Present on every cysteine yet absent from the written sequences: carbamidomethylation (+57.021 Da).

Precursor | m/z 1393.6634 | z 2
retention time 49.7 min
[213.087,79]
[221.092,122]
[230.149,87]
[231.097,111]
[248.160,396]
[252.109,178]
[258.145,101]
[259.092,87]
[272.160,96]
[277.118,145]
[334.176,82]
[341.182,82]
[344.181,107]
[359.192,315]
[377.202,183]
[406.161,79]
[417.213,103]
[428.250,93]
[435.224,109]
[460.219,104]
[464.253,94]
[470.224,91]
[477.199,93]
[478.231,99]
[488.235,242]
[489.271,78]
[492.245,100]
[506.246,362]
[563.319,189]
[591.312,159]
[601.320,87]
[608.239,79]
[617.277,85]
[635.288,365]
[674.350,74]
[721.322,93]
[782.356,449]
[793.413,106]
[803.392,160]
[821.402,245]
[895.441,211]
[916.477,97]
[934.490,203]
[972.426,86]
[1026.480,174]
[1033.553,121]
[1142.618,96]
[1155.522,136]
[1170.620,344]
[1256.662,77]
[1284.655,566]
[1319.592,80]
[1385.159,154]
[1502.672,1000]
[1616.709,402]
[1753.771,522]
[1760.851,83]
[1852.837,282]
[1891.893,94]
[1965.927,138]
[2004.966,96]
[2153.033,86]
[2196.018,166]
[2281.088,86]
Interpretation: YGITGVTEIVHNPSYEMLFEEETK
Conf.: confident, 99%
Other contenders: none in contention
Elemental formula: C125H188N28O42S; Theoretical neutral mass: 2785.3157 Da; Error: -1.2 ppm; Matched intensity: 92%; Bonds covered: 18 of 23; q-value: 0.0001; Measured neutral mass: 2785.312 Da
Peak assignments: 248.160 -> y2 | 377.202 -> y3 | 506.246 -> y4 | 635.288 -> y5 | 782.356 -> y6 | 895.441 -> y7 | 1026.480 -> y8 | 1155.522 -> y9 | 1502.672 -> y12 | 1616.709 -> y13 | 1753.771 -> y14 | 1852.837 -> y15 | 1965.927 -> y16 | 2196.018 -> y18 | 221.092 -> b2 | 334.176 -> b3 | 435.224 -> b4 | 492.245 -> b5 | 591.312 -> b6 | 821.402 -> b8 | 934.490 -> b9 | 1033.553 -> b10 | 1170.620 -> b11 | 1284.655 -> b12 | 1760.851 -> b16 | 1891.893 -> b17 | 2004.966 -> b18 | 2281.088 -> b20 | 230.149 -> y2-H2O | 359.192 -> y3-H2O | 488.235 -> y4-H2O | 617.277 -> y5-H2O | 417.213 -> b4-H2O | 674.350 -> b7-H2O | 803.392 -> b8-H2O | 916.477 -> b9-H2O | 464.253 -> a5 | 563.319 -> a6 | 793.413 -> a8 | 1142.618 -> a11 | 1256.662 -> a12 | 1385.159 -> p-NH3^2 | 213.087 -> internal-TE-H2O | 231.097 -> internal-TE | 252.109 -> internal-HN | 258.145 -> internal-TGV | 259.092 -> internal-EE | 272.160 -> internal-GIT | 277.118 -> internal-FE | 344.181 -> internal-TEI | 406.161 -> internal-FEE | 477.199 -> internal-PSYE | 608.239 -> internal-PSYEM | 721.322 -> internal-PSYEML

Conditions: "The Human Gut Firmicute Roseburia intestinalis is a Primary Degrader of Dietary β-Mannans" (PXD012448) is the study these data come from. This sample is of Roseburia intestinalis L1-82 origin. The sample: strain: L1-82; genome: PRJNA30005; medium: YCFA with 0.5% glucose; time: mid-exponential phase. Proteins were subjected to digestion with trypsin. Note that the data were acquired on Q Exactive with HCD fragmentation.